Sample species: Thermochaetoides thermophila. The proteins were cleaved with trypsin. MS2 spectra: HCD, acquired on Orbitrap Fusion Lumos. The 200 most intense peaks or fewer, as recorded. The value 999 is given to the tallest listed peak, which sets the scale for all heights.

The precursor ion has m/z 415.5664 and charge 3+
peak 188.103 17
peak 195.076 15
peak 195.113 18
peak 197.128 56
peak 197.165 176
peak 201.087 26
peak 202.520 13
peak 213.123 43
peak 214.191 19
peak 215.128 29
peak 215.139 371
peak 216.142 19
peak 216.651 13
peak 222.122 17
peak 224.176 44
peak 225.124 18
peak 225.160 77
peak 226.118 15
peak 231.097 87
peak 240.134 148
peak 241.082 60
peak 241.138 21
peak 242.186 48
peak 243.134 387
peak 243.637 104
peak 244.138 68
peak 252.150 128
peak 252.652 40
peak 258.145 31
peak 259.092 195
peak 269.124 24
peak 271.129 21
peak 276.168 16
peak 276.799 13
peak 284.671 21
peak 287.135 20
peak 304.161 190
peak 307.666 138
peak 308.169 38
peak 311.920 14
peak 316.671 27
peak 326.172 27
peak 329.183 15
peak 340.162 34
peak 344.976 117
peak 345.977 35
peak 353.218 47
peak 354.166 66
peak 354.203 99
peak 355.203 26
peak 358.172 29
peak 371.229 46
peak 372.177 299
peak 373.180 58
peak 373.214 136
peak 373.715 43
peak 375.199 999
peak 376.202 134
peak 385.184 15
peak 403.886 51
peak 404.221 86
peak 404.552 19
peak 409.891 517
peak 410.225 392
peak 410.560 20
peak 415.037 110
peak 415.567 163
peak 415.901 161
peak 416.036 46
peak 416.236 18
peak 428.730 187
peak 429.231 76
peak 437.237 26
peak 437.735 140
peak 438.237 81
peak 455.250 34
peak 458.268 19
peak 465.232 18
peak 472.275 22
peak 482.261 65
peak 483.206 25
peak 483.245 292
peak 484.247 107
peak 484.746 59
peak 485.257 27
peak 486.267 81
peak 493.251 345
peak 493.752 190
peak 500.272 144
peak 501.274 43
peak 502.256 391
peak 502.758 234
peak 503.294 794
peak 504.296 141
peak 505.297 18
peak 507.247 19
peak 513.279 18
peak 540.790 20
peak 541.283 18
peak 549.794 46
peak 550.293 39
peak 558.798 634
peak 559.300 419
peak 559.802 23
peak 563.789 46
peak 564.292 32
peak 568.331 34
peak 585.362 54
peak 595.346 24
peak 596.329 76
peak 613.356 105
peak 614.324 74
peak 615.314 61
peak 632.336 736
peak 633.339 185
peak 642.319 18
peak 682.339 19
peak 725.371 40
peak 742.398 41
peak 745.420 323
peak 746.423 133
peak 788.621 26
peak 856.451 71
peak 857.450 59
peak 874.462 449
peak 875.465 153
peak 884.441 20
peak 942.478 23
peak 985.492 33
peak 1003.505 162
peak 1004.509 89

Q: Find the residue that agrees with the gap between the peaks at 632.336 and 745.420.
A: The distance between the peaks is 113.084, which fits the residue mass of leucine or isoleucine (L/I), 113.084.

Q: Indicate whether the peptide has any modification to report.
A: The answer is no.

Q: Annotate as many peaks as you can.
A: 304.161 [y2]; 375.199 [y3]; 188.103 [y3++]; 503.294 [y4]; 252.150 [y4++]; 632.336 [y5]; 316.671 [y5++]; 745.420 [y6]; 373.214 [y6++]; 874.462 [y7]; 437.735 [y7++]; 1003.505 [y8]; 502.256 [y8++]; 558.798 [y9++]; 242.186 [b2]; 371.229 [b3]; 500.272 [b4]; 613.356 [b5]; 742.398 [b6]; 287.135 [y2-NH3]; 358.172 [y3-NH3]; 486.267 [y4-NH3]; 614.324 [y5-H2O]; 615.314 [y5-NH3]; 307.666 [y5-H2O++]; 856.451 [y7-H2O]; 428.730 [y7-H2O++]; 985.492 [y8-H2O]; 493.251 [y8-H2O++]; 549.794 [y9-H2O++]; 224.176 [b2-H2O]; 225.160 [b2-NH3]; 353.218 [b3-H2O]; 354.203 [b3-NH3]; 482.261 [b4-H2O]; 483.245 [b4-NH3]; 595.346 [b5-H2O]; 596.329 [b5-NH3]; 725.371 [b6-NH3]; 214.191 [a2]; 472.275 [a4]; 585.362 [a5]; 409.891 [p-NH3+++]; 415.567 [p+++]; 201.087 [internal AE]; 215.139 [internal LE-CO]; 225.124 [internal LE-H2O]; 231.097 [internal EE-CO]; 240.134 [internal EK-H2O]; 241.082 [internal EE-H2O]; 243.134 [internal LE]; 258.145 [internal EK]; 259.092 [internal EE]; 329.183 [internal EKA]; 354.166 [internal LEE-H2O]; 372.177 [internal LEE]; 485.257 [internal LEEI]; 216.142 [internal LE-CO 13C]; 241.138 [internal EK-H2O 13C]; 244.138 [internal LE 13C]; 252.652 [y4++ 13C]; 308.169 [y5-H2O++ 13C]; 355.203 [b3-NH3 13C]; 373.180 [internal LEE 13C]; 373.715 [y6++ 13C]; 376.202 [y3 13C]; 410.225 [p-NH3+++ 13C]; 410.560 [p-NH3+++ 13C2]; 415.901 [p+++ 13C]; 416.236 [p+++ 13C2]; 429.231 [y7-H2O++ 13C]; 438.237 [y7++ 13C]; 484.247 [b4-NH3 13C]; 493.752 [y8-H2O++ 13C]; 501.274 [b4 13C]; 502.758 [y8++ 13C]; 504.296 [y4 13C]; 505.297 [y4 13C2]; 550.293 [y9-H2O++ 13C]; 559.300 [y9++ 13C]; 559.802 [y9++ 13C2]; 633.339 [y5 13C]; 746.423 [y6 13C]; 857.450 [y7-H2O 13C]; 875.465 [y7 13C]; 1004.509 [y8 13C]

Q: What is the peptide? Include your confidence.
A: KLEEIEKAER
Confidence in the match: firm

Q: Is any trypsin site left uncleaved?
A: 2, on the C-terminal side of K1 and K7.

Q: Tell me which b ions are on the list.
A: b2, b3, b4, b5 and b6.